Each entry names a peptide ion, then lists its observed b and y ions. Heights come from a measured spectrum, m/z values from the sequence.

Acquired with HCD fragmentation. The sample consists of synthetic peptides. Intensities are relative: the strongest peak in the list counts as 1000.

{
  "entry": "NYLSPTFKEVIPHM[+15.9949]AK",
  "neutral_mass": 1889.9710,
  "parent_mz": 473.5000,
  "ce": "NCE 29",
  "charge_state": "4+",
  "msms": [[147.11, 150, "y1+"], [218.15, 25, "y2+"], [278.11, 88, "b2+"], [300.15, 493, "y5++"], [356.69, 22, "y6++"], [365.19, 107, "y3+"], [391.20, 58, "b3+"], [471.92, 325, "y12+++"], [500.93, 276, "y13+++"], [502.24, 148, "y4+"], [534.80, 87, "y9++"], [538.63, 19, "y14+++"], [599.30, 1000, "y5+"], [608.33, 57, "y10++"], [658.86, 107, "y11++"], [707.38, 218, "y12++"], [712.38, 67, "y6+"], [750.90, 110, "y13++"], [811.45, 25, "y7+"], [940.49, 50, "y8+"]]
}

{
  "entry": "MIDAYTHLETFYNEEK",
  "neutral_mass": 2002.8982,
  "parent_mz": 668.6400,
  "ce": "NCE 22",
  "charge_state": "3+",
  "msms": [[147.11, 4, "y1+"], [245.13, 179, "b2+"], [276.16, 10, "y2+"], [360.16, 33, "b3+"], [416.69, 2, "b7++"], [431.20, 10, "b4+"], [465.71, 3, "y7++"], [473.23, 3, "b8++"], [519.24, 3, "y4+"], [537.75, 12, "b9++"], [588.27, 10, "b10++"], [594.26, 4, "b5+"], [655.31, 10, "y10++"], [682.30, 15, "y5+"], [705.83, 34, "y11++"], [787.36, 53, "y12++"], [822.88, 84, "y13++"], [829.37, 10, "y6+"], [832.37, 4, "b7+"], [880.39, 1000, "y14++"], [930.42, 18, "y7+"], [936.94, 177, "y15++"], [1059.46, 13, "y8+"], [1172.55, 9, "y9+"]]
}

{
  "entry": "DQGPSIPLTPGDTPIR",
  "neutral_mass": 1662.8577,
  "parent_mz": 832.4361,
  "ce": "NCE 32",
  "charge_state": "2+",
  "msms": [[175.12, 41, "y1+"], [244.09, 46, "b2+"], [301.11, 23, "b3+"], [385.26, 23, "y3+"], [486.30, 114, "y4+"], [533.80, 15, "y10++"], [598.28, 36, "b6+"], [755.40, 159, "y7+"], [856.45, 54, "y8+"], [969.54, 25, "y9+"], [1063.54, 28, "b11+"], [1066.59, 1000, "y10+"], [1179.67, 26, "y11+"], [1266.71, 16, "y12+"], [1363.76, 24, "y13+"], [1420.78, 23, "y14+"]]
}

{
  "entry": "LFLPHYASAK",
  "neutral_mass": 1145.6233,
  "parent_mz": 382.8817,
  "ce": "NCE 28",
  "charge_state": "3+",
  "msms": [[147.11, 65, "y1+"], [261.16, 135, "b2+"], [270.14, 19, "y5++"], [305.18, 29, "y3+"], [338.67, 324, "y6++"], [376.22, 52, "y4+"], [387.20, 1000, "y7++"], [443.74, 126, "y8++"], [517.28, 66, "y9++"], [539.28, 203, "y5+"], [676.34, 118, "y6+"], [773.39, 393, "y7+"]]
}

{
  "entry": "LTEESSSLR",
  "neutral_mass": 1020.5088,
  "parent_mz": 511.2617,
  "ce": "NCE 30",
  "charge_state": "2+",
  "msms": [[175.12, 167, "y1+"], [215.14, 415, "b2+"], [288.20, 35, "y2+"], [375.24, 67, "y3+"], [454.72, 122, "y8++"], [462.27, 128, "y4+"], [549.30, 416, "y5+"], [678.34, 521, "y6+"], [807.38, 1000, "y7+"], [908.43, 443, "y8+"]]
}